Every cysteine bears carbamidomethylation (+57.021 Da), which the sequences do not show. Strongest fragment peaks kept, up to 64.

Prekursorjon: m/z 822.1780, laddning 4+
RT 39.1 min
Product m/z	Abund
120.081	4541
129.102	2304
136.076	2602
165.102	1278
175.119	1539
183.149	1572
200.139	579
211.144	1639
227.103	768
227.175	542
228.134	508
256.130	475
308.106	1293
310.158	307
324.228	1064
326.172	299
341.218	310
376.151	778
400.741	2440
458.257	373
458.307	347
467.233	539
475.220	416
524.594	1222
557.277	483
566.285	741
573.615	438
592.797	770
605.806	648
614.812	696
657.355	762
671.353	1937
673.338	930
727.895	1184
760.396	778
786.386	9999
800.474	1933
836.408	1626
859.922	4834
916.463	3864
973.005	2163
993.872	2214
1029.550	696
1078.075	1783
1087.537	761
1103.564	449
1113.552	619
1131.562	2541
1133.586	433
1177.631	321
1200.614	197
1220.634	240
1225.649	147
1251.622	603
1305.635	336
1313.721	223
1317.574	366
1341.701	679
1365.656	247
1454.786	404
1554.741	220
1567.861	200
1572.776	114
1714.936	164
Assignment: FCASTRLPPTPLLLFPEEEATN(deam)GREGLLR 99%
Formula: C146H233N39O45S
Calculated monoisotopic mass: 3284.6863 Da
Precursor mass error: -1.1 ppm
Intensity explained: 76%
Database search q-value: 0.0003
Source protein: Lipid droplet-regulating VLDL assembly factor AUP1 (AUP1, Q9Y679)
Protein positions: 145-173
Protein's organism: Homo sapiens
Measured neutral mass: 3284.683 Da
Residues the ladder does not order: F1-C2, A3-L7, P9-T10, P16-E17, E18-T21, G23-E25, G26-L28
Peaks accounted for: y(1) +R (175.119); y(4) +GLL (458.307); y(7) +GRE (800.474); y(7)²⁺ (400.741); y(8)²⁺ +N(deam) (458.257); y(12)²⁺ (673.338); y(14)²⁺ +PE (786.386); y(14)³⁺ (524.594); y(15)²⁺ +F (859.922); y(15)³⁺ (573.615); y(16)²⁺ +L (916.463); y(17)²⁺ +L (973.005); y(18)²⁺ +L (1029.550); y(19)²⁺ +P (1078.075); y(22)²⁺ +PPT (1225.649); b(2) +FC (308.106); b(7) (836.408); b(8)²⁺ +P (467.233); b(10) +PT (1131.562); b(10)²⁺ (566.285); b(11)²⁺ +P (614.812); b(12) +L (1341.701); b(12)²⁺ (671.353); b(13) +L (1454.786); b(13)²⁺ (727.895); b(14) +L (1567.861); b(15) +F (1714.936); y(14)-NH3 (1554.741); b(10)-H2O (1113.552); b(10)-H2O²⁺ (557.277); b(11)-H2O²⁺ (605.806); a(10) (1103.564); internal-LP-CO (183.149); internal-LP (211.144); internal-PE (227.103); internal-LL (227.175); internal-PLL (324.228); imm(F) (120.081)

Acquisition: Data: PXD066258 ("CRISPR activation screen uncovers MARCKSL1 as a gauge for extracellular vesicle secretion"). The analysed material came from Homo sapiens. Proteins were subjected to digestion with trypsin. Peptide fragmentation: HCD.